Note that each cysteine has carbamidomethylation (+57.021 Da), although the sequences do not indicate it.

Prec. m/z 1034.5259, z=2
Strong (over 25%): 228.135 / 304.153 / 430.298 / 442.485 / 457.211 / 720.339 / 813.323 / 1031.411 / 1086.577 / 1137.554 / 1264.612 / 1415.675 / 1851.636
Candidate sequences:
#1 LNLEAINYMAADGDFK(+42.01)IK	0.40
#2 LNLEAINYMAADGDFKIK(+42.01)	0.20
#3 something else	0.40
Too few site-determining ions to place the modification firmly.
Precursor neutral mass: 2067.037 Da
Interpreted peaks under the best match: b2 = 228.135; y3 = 430.298; y10 = 1137.554

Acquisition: The sample comes from Homo sapiens. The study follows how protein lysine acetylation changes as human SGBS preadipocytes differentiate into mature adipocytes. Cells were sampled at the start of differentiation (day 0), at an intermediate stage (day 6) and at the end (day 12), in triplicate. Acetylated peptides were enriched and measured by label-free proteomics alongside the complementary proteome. Protein digestion was performed with trypsin. Instrument | Q Exactive HF.